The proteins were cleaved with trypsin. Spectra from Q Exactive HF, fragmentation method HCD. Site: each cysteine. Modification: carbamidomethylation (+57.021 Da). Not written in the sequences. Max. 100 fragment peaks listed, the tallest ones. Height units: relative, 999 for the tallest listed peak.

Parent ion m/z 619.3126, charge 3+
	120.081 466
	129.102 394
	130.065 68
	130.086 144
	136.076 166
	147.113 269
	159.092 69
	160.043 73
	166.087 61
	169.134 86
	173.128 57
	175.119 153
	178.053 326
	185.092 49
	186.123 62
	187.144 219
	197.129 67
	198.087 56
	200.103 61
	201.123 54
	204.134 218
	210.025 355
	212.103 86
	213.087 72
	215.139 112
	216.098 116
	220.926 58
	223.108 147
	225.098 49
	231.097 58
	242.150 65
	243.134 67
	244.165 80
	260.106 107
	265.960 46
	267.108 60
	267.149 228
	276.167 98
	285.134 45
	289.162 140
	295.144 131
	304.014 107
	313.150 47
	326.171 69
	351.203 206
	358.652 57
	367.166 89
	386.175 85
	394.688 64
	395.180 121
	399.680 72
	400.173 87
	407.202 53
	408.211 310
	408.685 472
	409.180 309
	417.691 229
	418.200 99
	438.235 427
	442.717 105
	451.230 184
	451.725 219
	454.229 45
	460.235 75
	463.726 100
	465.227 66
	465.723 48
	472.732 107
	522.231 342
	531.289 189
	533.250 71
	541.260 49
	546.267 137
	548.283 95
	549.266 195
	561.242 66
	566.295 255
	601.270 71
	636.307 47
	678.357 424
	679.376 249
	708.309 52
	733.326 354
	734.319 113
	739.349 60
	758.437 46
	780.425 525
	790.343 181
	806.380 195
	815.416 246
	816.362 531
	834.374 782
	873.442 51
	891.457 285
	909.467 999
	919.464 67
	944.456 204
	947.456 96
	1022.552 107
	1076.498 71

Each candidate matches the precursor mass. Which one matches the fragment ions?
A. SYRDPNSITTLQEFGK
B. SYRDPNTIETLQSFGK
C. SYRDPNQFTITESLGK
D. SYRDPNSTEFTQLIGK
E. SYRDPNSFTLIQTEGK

Chosen: B (SYRDPNTIETLQSFGK).

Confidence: 99%
Matched peaks: y1+ 147.11; y2+ 204.13; y3+ 351.20; y4+ 438.24; y5+ 566.30; y6+ 679.38; y7+ 780.43; y8+ 909.47; y9+ 1022.55; b3+ 407.20; b4+ 522.23; b6+ 733.33; b6++ 367.17; b7+ 834.37; b7++ 417.69; b8+ 947.46; b9+ 1076.50; y1-H2O+ 129.10; y1-NH3+ 130.09; y2-H2O+ 186.12; y5-H2O+ 548.28; y5-NH3+ 549.27; y8-H2O+ 891.46; b5-H2O+ 601.27; b6-NH3++ 358.65; b7-H2O+ 816.36; b7-H2O++ 408.69; b7-NH3++ 409.18; b8-H2O++ 465.23; b8-NH3++ 465.72; a2+ 223.11; a7+ 806.38; a8+ 919.46; internal DP-CO 185.09; internal TI-CO 187.14; internal TI-H2O 197.13; internal NT-H2O 198.09; internal PN 212.10; internal DP 213.09; internal TI 215.14; internal NT 216.10; internal ET 231.10; internal LQ 242.15; internal IE 243.13; internal PNT 313.15; imm. F 120.08; imm. Y 136.08